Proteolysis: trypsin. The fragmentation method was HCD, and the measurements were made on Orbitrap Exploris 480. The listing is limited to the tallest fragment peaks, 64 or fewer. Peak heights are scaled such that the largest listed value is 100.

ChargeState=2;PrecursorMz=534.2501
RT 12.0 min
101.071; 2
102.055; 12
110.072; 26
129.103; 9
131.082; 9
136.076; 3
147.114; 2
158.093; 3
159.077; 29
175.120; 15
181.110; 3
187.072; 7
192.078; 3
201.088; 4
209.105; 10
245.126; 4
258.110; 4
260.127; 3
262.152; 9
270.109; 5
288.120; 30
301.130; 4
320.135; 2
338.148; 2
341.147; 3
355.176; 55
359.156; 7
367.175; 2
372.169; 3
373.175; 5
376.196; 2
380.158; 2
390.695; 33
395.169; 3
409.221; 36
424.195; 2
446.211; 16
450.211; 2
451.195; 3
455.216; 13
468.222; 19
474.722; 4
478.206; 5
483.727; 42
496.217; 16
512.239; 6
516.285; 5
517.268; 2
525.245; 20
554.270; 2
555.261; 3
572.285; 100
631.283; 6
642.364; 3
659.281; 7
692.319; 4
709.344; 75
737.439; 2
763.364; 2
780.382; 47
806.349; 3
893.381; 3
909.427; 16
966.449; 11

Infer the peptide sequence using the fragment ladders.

The uncharged mass of the precursor at m/z 534.2501 (2+) is 1066.486 Da.

The y series is read from the C-terminus and starts from water plus a proton (19.018):
y1 175.120: +156.102 = R
y2 262.152: +87.032 = S
y3 409.221: +147.069 = F
y4 572.285: +163.064 = Y
y5 709.344: +137.059 = H
y6 780.382: +71.038 = A
y7 909.427: +129.045 = E
y8 966.449: +57.022 = G
Taking the last y ion from MH+ leaves 101.04 = T

With a proton (1.007) as the starting point, the b ladder from the N-terminus reads:
b2 159.077: +158.070 = tentatively A + S, or G + T, order unknown
b3 288.120: +129.043 = E
b4 359.156: +71.036 = A
b5 496.217: +137.061 = H
b6 659.281: +163.064 = Y
b7 806.349: +147.068 = F
b8 893.381: +87.032 = S
How far from the last b ion to MH+ minus water? 156.10 = R

This spectrum was matched to TGEAHYFSR, which has a computed mass of 1066.483 Da.

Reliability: 0.99
Marked peaks: 102.06 [imm. E]; 110.07 [imm. H]; 131.08 [a2+]; 136.08 [imm. Y]; 158.09 [y1-NH3+]; 159.08 [b2+]; 175.12 [y1+]; 181.11 [int. AH-CO]; 187.07 [int. GE]; 201.09 [int. EA]; 209.11 [int. AH]; 245.13 [y2-NH3+]; 258.11 [int. GEA]; 260.13 [a3+]; 262.15 [y2+]; 270.11 [b3-H2O+]; 288.12 [b3+]; 301.13 [int. HY]; 320.14 [int. EAH-H2O]; 338.15 [int. EAH]; 341.15 [b4-H2O+]; 355.18 [y5++]; 359.16 [b4+]; 372.17 [int. AHY]; 390.70 [y6++]; 395.17 [int. GEAH]; 409.22 [y3+]; 446.21 [y7-H2O++]; 455.22 [y7++]; 468.22 [a5+]; 474.72 [y8-H2O++]; 478.21 [b5-H2O+]; 483.73 [y8++]; 496.22 [b5+]; 525.25 [precursor-H2O++]; 554.27 [y4-H2O+]; 555.26 [y4-NH3+]; 572.29 [y4+]; 631.28 [a6+]; 659.28 [b6+]; 692.32 [y5-NH3+]; 709.34 [y5+]; 780.38 [y6+]; 806.35 [b7+]; 893.38 [b8+]; 909.43 [y7+]; 966.45 [y8+]